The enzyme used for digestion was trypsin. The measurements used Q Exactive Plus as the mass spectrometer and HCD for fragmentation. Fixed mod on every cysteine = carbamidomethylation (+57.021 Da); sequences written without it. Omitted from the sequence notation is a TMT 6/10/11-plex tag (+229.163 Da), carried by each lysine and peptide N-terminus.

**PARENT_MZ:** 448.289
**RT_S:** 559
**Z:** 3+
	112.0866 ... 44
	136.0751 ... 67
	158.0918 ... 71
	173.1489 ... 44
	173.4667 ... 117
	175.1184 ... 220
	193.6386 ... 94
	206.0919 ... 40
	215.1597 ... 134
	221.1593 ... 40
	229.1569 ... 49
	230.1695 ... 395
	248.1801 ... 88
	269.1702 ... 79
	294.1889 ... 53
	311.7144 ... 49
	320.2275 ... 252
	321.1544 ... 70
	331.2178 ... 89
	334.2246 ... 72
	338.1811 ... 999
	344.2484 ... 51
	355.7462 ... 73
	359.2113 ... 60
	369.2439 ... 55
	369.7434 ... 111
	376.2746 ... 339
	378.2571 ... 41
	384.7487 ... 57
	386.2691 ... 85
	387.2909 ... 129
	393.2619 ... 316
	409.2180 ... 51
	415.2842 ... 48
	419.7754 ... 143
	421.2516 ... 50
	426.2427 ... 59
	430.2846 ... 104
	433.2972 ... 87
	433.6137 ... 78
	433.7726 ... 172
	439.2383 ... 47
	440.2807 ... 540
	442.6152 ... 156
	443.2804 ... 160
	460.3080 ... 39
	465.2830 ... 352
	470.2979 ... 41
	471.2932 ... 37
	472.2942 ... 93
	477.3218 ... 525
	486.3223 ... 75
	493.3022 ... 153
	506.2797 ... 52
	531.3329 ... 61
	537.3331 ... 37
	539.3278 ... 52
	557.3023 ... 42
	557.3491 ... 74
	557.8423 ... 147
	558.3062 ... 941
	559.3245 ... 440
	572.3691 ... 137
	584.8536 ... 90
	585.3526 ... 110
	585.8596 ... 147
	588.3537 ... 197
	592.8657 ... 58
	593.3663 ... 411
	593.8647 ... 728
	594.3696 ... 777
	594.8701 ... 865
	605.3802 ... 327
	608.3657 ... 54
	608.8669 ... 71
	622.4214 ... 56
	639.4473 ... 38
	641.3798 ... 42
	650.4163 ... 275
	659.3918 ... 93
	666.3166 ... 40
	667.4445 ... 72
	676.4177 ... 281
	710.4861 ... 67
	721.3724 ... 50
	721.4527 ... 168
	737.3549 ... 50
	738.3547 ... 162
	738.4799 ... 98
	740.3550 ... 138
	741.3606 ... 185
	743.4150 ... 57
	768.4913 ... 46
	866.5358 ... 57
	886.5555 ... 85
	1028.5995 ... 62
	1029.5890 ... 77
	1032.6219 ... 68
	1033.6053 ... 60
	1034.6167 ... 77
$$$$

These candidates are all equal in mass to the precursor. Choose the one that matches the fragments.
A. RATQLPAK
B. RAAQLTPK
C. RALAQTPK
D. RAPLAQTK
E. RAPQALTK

D

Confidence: confident
Explained peaks:
- R-NH3 immonium, 112.09
- b1²⁺, 193.64
- b2²⁺, 229.16
- cleaved tag, 230.17
- b3-NH3²⁺, 269.17
- y3-H2O²⁺, 294.19
- b4²⁺, 334.22
- b5²⁺, 369.74
- y1, 376.27
- b1, 386.27
- b6²⁺, 433.77
- b2-NH3, 440.28
- precursor-NH3³⁺, 442.62
- y7-H2O²⁺, 470.30
- y2, 477.32
- b3-NH3, 537.33
- y3-NH3, 588.35
- y3, 605.38
- a4, 639.45
- b4-NH3, 650.42
- y4-NH3, 659.39
- b4, 667.44
- y4, 676.42
- a5, 710.49
- b5-NH3, 721.45
- b5, 738.48
- b6, 866.54
- y6, 886.56